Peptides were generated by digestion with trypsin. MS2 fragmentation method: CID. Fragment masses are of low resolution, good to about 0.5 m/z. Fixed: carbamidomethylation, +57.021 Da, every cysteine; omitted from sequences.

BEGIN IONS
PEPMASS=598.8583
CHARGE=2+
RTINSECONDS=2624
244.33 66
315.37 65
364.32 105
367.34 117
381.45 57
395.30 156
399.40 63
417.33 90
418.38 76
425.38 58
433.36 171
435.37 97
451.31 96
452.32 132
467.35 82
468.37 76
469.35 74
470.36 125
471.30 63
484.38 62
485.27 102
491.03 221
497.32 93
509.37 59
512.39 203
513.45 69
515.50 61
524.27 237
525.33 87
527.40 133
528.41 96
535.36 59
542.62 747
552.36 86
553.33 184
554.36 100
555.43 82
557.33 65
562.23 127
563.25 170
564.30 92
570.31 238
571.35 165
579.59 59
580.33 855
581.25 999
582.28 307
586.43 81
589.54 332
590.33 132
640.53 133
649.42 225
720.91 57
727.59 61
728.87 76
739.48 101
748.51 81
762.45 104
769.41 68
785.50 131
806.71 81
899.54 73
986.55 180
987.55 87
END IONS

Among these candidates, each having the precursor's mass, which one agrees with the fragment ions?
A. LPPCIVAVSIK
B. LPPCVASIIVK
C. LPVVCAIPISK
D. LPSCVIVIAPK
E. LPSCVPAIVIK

Which one? D, LPSCVIVIAPK. Counting the matched b and y ions gives 4 for A, 4 for B, 4 for C, 10 for D and 6 for E.

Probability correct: 0.99
Assignments: 244.33 [y2], 315.37 [y3], 527.40 [y5], 640.53 [y6], 739.48 [y7], 899.54 [y8], 986.55 [y9], 542.62 [y10^2+], 557.33 [b5], 769.41 [b7], 509.37 [y5-H2O], 589.54 [prec-H2O^2+], 987.55 [y9 M+1]